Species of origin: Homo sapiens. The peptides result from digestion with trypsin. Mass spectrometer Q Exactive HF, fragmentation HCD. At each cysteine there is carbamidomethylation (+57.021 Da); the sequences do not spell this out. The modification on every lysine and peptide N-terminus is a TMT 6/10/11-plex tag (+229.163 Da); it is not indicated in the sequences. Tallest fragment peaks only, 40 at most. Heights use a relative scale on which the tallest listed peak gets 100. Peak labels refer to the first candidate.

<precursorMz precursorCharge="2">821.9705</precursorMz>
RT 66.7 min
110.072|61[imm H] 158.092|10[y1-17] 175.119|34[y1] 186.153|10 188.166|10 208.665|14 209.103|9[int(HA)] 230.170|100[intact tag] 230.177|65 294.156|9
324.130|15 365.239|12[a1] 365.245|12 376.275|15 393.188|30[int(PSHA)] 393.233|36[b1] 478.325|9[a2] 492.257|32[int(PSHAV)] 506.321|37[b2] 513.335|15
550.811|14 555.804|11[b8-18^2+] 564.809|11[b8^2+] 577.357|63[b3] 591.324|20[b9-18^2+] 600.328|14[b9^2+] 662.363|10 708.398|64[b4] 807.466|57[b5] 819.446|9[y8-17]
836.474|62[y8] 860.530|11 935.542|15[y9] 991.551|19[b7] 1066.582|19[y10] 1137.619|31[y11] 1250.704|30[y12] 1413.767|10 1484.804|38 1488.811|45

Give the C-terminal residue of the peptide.
Arginine [R].

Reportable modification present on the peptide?
No, nothing to report.

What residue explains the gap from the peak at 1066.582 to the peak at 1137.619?
Observed 71.037, residue mass 71.037, matched to alanine (A).

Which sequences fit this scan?
* YLAMVPSHAVVAR (secure, 99%)

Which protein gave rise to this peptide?
Serotransferrin (TF, Q29443, Bos taurus), residues 265 to 277.

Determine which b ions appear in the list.
b1, b2, b3, b4, b5, b7, b8 and b9.

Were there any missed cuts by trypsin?
No.

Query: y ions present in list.
y1, y8, y9, y10, y11 and y12.